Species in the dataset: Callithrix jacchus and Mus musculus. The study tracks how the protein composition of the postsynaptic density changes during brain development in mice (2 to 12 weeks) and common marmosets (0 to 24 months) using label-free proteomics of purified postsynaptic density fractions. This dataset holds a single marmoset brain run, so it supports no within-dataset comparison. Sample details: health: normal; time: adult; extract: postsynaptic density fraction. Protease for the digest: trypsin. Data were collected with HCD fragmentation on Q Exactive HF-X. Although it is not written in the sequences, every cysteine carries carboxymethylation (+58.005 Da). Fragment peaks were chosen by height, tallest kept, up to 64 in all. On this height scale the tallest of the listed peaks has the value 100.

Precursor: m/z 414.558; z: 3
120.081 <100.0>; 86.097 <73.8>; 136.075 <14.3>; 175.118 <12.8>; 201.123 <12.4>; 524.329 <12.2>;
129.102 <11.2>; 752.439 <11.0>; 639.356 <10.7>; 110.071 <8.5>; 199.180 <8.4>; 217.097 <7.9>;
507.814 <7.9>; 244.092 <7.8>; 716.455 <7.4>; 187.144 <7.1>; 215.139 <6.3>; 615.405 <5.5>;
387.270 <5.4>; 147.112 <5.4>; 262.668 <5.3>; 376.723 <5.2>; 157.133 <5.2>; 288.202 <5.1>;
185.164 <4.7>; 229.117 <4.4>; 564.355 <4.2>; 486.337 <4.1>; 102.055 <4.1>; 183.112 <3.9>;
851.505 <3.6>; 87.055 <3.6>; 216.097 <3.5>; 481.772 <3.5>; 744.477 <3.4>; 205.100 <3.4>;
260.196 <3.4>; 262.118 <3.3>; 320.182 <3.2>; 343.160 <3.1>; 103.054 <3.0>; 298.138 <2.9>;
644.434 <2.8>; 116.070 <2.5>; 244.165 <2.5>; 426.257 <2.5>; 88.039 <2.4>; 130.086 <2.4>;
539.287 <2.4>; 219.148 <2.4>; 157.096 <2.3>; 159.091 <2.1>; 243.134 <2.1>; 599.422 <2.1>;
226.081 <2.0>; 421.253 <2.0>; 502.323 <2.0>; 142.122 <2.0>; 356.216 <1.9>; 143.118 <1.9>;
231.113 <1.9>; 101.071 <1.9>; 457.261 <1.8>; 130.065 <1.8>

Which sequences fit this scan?
FNEVLDHVLR, 99%

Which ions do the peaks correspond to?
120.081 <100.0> [imm. F]; 86.097 <73.8> [imm. L/I]; 136.075 <14.3> [unknown]; 175.118 <12.8> [y_1]; 201.123 <12.4> [internal-EV-CO]; 524.329 <12.2> [y_4];
129.102 <11.2> [unknown]; 752.439 <11.0> [y_6]; 639.356 <10.7> [y_5]; 110.071 <8.5> [imm. H]; 199.180 <8.4> [unknown]; 217.097 <7.9> [unknown];
507.814 <7.9> [unknown]; 244.092 <7.8> [internal-NE]; 716.455 <7.4> [unknown]; 187.144 <7.1> [unknown]; 215.139 <6.3> [unknown]; 615.405 <5.5> [unknown];
387.270 <5.4> [y_3]; 147.112 <5.4> [unknown]; 262.668 <5.3> [y_4^2]; 376.723 <5.2> [y_6^2]; 157.133 <5.2> [unknown]; 288.202 <5.1> [y_2];
185.164 <4.7> [unknown]; 229.117 <4.4> [internal-EV]; 564.355 <4.2> [unknown]; 486.337 <4.1> [unknown]; 102.055 <4.1> [imm. E]; 183.112 <3.9> [unknown];
851.505 <3.6> [y_7]; 87.055 <3.6> [imm. N]; 216.097 <3.5> [internal-NE-CO]; 481.772 <3.5> [y_8-H2O^2]; 744.477 <3.4> [unknown]; 205.100 <3.4> [unknown];
260.196 <3.4> [unknown]; 262.118 <3.3> [b_2]; 320.182 <3.2> [y_5^2]; 343.160 <3.1> [internal-NEV]; 103.054 <3.0> [unknown]; 298.138 <2.9> [unknown];
644.434 <2.8> [unknown]; 116.070 <2.5> [unknown]; 244.165 <2.5> [unknown]; 426.257 <2.5> [y_7^2]; 88.039 <2.4> [imm. D]; 130.086 <2.4> [unknown];
539.287 <2.4> [y_9-NH3^2]; 219.148 <2.4> [unknown]; 157.096 <2.3> [unknown]; 159.091 <2.1> [unknown]; 243.134 <2.1> [unknown]; 599.422 <2.1> [unknown];
226.081 <2.0> [internal-NE-H2O]; 421.253 <2.0> [unknown]; 502.323 <2.0> [unknown]; 142.122 <2.0> [unknown]; 356.216 <1.9> [unknown]; 143.118 <1.9> [unknown];
231.113 <1.9> [unknown]; 101.071 <1.9> [unknown]; 457.261 <1.8> [unknown]; 130.065 <1.8> [unknown]